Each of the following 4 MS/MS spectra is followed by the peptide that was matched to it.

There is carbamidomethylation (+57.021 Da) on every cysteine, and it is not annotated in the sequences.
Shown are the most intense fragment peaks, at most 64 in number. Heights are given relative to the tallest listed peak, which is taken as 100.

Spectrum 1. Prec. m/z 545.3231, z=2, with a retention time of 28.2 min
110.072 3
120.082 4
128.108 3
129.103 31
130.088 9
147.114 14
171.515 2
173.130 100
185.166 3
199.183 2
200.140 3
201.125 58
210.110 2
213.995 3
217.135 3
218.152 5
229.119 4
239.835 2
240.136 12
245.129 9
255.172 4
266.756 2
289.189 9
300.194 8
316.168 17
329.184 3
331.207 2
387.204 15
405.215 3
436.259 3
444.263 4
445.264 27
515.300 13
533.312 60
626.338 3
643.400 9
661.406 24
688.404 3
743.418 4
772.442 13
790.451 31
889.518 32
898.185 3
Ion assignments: 147.11 -> y(1), 218.15 -> y(2), 289.19 -> y(3), 436.26 -> y(4), 533.31 -> y(5), 661.41 -> y(6), 331.21 -> y(6)++, 790.45 -> y(7), 889.52 -> y(8), 445.26 -> y(8)++, 201.13 -> b(2), 300.19 -> b(3), 129.10 -> y(1)-H2O, 130.09 -> y(1)-NH3, 200.14 -> y(2)-H2O, 772.44 -> y(7)-H2O, 173.13 -> a(2), 217.14 -> internal PF-CO, 229.12 -> internal VE, 245.13 -> internal PF, 316.17 -> internal PFA, 387.20 -> internal PFAA, 444.26 -> internal KPFA, 120.08 -> imm. F
Rank 1: SLVEKPFAAK
Reliability: confident
Lower-ranked matches: -

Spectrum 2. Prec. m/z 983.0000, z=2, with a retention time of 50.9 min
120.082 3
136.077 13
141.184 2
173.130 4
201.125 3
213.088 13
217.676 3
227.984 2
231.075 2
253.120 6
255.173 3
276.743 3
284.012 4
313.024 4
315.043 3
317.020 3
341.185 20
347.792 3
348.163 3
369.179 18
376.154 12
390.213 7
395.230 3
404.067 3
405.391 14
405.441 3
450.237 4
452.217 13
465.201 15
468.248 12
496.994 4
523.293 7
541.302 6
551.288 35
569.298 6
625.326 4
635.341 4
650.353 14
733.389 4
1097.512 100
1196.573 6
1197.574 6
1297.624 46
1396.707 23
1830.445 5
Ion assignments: 635.34 -> y(6), 1097.51 -> y(10), 1196.57 -> y(11), 1297.62 -> y(12), 1396.71 -> y(13), 569.30 -> b(5), 551.29 -> b(5)-H2O, 650.35 -> b(6)-H2O, 201.13 -> internal VT, 213.09 -> internal PD, 136.08 -> imm. Y, 1197.57 -> y(11) isotope
Rank 1: [Acetyl]-NKGVQVTVYPDSSGTKDK
Reliability: fairly confident
Lower-ranked matches: -

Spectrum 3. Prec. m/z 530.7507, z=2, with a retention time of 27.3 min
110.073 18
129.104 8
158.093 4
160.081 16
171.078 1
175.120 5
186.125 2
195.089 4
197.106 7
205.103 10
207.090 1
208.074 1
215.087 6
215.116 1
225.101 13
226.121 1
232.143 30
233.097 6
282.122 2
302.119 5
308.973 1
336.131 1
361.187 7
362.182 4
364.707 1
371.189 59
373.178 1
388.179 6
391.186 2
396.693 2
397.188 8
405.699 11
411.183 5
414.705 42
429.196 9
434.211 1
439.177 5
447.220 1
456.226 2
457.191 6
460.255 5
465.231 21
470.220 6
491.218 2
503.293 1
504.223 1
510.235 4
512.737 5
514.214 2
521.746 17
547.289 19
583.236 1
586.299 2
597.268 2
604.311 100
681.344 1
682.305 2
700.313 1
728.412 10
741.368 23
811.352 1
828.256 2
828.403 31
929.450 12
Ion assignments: 175.12 -> y(1), 232.14 -> y(2), 361.19 -> y(3), 460.26 -> y(4), 547.29 -> y(5), 604.31 -> y(6), 741.37 -> y(7), 371.19 -> y(7)++, 828.40 -> y(8), 414.71 -> y(8)++, 929.45 -> y(9), 465.23 -> y(9)++, 233.10 -> b(2), 457.19 -> b(4), 514.21 -> b(5), 700.31 -> b(7), 158.09 -> y(1)-NH3, 215.12 -> y(2)-NH3, 586.30 -> y(6)-H2O, 362.18 -> y(7)-H2O++, 405.70 -> y(8)-H2O++, 456.23 -> y(9)-H2O++, 215.09 -> b(2)-H2O, 302.12 -> b(3)-H2O, 439.18 -> b(4)-H2O, 583.24 -> b(6)-H2O, 682.31 -> b(7)-H2O, 811.35 -> b(8)-H2O, 205.10 -> a(2), 429.20 -> a(4), 521.75 -> precursor-H2O++, 195.09 -> internal HG, 197.11 -> internal SH-CO, 207.09 -> internal SH-H2O, 225.10 -> internal SH, 282.12 -> internal SHG, 373.18 -> internal GSVE, 110.07 -> imm. H
Rank 1: MTSHGSVEGR
Reliability: confident
Lower-ranked matches: -

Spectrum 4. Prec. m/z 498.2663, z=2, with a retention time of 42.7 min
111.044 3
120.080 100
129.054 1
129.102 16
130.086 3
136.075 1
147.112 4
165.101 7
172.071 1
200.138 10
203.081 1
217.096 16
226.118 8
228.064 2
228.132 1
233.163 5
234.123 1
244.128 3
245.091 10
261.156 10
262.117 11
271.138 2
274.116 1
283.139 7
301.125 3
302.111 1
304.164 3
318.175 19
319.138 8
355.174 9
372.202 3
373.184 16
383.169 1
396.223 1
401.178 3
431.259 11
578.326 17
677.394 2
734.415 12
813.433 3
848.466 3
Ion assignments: 147.11 -> y(1), 261.16 -> y(2), 318.18 -> y(3), 431.26 -> y(4), 578.33 -> y(5), 677.39 -> y(6), 734.42 -> y(7), 262.12 -> b(2), 319.14 -> b(3), 129.10 -> y(1)-H2O, 130.09 -> y(1)-NH3, 244.13 -> y(2)-NH3, 245.09 -> b(2)-NH3, 301.13 -> b(3)-H2O, 302.11 -> b(3)-NH3, 401.18 -> b(4)-NH3, 234.12 -> a(2), 172.07 -> internal NG, 271.14 -> internal NGV, 304.16 -> internal GVF, 120.08 -> imm. F
Rank 1: FNGVFLGNK
Reliability: confident
Lower-ranked matches: -

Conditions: Species of origin: Homo sapiens. The spectra were recorded with HCD fragmentation.